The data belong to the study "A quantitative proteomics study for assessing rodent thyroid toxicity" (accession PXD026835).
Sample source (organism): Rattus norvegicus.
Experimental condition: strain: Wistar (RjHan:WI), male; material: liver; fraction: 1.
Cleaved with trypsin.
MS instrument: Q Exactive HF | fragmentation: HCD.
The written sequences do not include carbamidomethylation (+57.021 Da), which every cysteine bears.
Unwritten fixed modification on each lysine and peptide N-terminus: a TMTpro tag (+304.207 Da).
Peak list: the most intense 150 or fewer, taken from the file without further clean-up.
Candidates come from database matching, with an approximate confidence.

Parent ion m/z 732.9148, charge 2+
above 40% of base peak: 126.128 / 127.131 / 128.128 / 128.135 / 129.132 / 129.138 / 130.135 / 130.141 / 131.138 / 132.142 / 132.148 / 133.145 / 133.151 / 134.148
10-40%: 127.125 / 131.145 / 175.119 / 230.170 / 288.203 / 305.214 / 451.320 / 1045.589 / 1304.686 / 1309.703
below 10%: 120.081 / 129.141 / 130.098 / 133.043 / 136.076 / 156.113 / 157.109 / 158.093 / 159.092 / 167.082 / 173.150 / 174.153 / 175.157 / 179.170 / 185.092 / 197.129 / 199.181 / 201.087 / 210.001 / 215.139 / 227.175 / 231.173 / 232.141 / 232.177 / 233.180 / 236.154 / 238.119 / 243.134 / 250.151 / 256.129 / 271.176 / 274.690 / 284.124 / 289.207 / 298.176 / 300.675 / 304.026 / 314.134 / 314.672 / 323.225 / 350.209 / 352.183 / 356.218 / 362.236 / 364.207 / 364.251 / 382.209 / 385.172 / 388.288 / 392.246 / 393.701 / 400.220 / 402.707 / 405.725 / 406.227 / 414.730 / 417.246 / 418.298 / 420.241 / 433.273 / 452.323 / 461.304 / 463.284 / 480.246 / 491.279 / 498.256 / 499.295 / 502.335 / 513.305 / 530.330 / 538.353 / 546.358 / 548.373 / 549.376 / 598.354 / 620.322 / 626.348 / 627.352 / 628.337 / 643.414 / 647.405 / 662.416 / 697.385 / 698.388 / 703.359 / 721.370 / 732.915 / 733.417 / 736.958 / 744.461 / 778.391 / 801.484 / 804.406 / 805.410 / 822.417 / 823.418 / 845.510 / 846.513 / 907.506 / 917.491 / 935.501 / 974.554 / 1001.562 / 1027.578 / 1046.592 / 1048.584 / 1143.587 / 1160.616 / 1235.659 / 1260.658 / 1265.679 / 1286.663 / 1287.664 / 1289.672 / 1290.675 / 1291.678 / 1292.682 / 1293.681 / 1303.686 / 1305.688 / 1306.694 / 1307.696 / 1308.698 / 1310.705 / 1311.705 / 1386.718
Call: DAETTLLELR
Certainty: 99%
Other contenders: nothing close
Elemental formula: C57[13C]7H110N14[15N]2O22
Theoretical neutral mass: 1463.8156 Da
Precursor error: -0.4 ppm
Share of listed intensity explained: 82%
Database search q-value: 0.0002
From protein: Keratin, type I cytoskeletal 18 (Krt18, Q5BJY9)
Position in protein: 284-293
Protein's organism: Rattus norvegicus
Annotated peaks:
tag reporter: 126.128
tag reporter: 127.125
tag reporter: 127.131
tag reporter: 128.128
tag reporter: 128.135
tag reporter: 129.132
tag reporter: 129.138
tag reporter: 129.141
tag reporter: 130.135
tag reporter: 130.141
tag reporter: 131.138
tag reporter: 131.145
tag reporter: 132.142
tag reporter: 132.148
tag reporter: 133.145
tag reporter: 133.151
tag reporter: 134.148
y1-H2O: 157.109
y1-NH3: 158.093
y1: 175.119
internal-TL-H2O: 197.129
internal-LL-CO: 199.181
internal-AE: 201.087
internal-TL: 215.139
internal-LL: 227.175
internal-LE: 243.134
y2-NH3: 271.176
y2: 288.203
y2 isotope: 289.207
cleaved tag: 305.214
internal-LLE: 356.218
a1: 392.246
y3-NH3: 400.220
y3: 417.246
b1: 420.241
a2: 463.284
b2: 491.279
y4-NH3: 513.305
y4: 530.330
b3: 620.322
y5: 643.414
b4-H2O: 703.359
b4: 721.370
p++: 732.915
p++ isotope: 733.417
y6: 744.461
b5-H2O: 804.406
b5-H2O isotope: 805.410
b5: 822.417
b5 isotope: 823.418
y7: 845.510
y7 isotope: 846.513
a6: 907.506
b6-H2O: 917.491
b6: 935.501
y8: 974.554
y9-H2O: 1027.578
y9: 1045.589
y9 isotope: 1046.592
b7: 1048.584